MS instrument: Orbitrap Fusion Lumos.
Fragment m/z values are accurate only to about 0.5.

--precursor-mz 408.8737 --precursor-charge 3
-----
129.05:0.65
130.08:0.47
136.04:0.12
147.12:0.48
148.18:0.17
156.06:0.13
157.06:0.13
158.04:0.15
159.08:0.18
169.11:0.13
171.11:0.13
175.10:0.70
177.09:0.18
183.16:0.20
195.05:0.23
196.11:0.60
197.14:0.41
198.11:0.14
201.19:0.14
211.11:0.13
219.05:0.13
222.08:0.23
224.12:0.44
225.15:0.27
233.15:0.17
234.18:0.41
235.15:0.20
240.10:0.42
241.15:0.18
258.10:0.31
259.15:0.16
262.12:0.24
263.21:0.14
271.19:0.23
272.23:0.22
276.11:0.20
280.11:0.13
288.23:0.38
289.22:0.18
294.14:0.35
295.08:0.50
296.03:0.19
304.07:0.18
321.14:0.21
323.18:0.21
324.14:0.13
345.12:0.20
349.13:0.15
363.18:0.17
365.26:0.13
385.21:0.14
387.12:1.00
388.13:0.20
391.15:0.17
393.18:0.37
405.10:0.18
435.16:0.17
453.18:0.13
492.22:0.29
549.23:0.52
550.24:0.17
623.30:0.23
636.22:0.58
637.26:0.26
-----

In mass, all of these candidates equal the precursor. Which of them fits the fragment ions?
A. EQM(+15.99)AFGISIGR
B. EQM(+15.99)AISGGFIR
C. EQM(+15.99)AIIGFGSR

EQM(+15.99)AISGGFIR, labeled B. b and y ions with a match: 5 for A, 8 for B and 6 for C.

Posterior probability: 99%
Assigned peaks: [(158.04, "y1-NH3"), (175.10, "y1"), (240.10, "b2-H2O"), (258.10, "b2"), (288.23, "y2"), (295.08, "b5^2+"), (387.12, "b3-H2O or b8-H2O^2+"), (405.10, "b3"), (435.16, "y3"), (492.22, "y4"), (549.23, "y5"), (550.24, "y5 isotope"), (636.22, "y6"), (637.26, "y6 isotope")]